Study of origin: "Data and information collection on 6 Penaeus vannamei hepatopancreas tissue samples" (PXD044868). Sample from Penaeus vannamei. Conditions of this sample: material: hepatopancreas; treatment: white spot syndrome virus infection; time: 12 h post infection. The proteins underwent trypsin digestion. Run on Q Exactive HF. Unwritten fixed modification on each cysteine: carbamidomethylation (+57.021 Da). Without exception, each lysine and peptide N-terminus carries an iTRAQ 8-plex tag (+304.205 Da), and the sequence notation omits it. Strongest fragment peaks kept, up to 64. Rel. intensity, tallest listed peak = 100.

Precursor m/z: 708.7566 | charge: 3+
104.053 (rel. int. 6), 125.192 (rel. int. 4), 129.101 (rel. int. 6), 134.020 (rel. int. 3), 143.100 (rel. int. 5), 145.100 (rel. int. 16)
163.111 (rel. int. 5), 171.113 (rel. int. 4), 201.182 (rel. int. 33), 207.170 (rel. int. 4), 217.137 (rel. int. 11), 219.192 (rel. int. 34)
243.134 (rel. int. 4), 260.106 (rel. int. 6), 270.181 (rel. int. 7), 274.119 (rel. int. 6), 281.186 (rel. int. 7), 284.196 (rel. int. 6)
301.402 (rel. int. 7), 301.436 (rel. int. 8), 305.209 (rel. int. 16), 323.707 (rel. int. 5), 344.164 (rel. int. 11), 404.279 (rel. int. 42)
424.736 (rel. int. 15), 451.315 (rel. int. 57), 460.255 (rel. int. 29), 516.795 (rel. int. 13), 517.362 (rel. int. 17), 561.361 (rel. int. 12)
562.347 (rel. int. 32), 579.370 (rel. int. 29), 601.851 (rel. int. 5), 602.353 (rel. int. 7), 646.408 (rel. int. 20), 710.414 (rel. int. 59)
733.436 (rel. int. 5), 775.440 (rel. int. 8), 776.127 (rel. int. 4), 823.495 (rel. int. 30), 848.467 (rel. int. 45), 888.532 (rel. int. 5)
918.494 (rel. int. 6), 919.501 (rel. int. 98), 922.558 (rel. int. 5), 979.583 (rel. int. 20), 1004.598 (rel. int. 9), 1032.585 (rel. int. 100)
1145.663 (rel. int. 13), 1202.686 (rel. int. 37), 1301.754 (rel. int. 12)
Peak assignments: 451.315 [y1 +K], 579.370 [y2 +Q], 710.414 [y3 +M], 823.495 [y4 +I], 922.558 [y5 +V], 979.583 [y6 +G], 404.279 [b1 +V], 517.362 [b2 +L], 646.408 [b3 +E], 733.436 [b4 +S], 848.467 [b5 +D], 919.501 [b6 +A], 1032.585 [b7 +L], 1145.663 [b8 +I], 1202.686 [b9 +G], 1301.754 [b10 +V], 561.361 [y2-18], 562.347 [y2-17], 171.113 [internal IG], 243.134 [internal LE], 260.106 [internal MQ], 270.181 [internal IGV], 284.196 [internal LIG], 104.053 [imm M], 305.209 [tag ion]
Putative IDs: {"VLESDALIGVIMQK": "very high"}
Modifications: only the fixed ones; Molecular formula: C81[13C]14H166N22[15N]2O27S; Monoisotopic mass: 2123.2485 Da; Precursor mass error: -0.3 ppm; Explained intensity: 72%; Backbone bonds with an ion: 13 of 13; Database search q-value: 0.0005; Protein match: Nose resistant-to-fluoxetine protein N-terminal domain-containing protein (C7M84_001383, A0A423TTY6); Residues the ladder does not order: none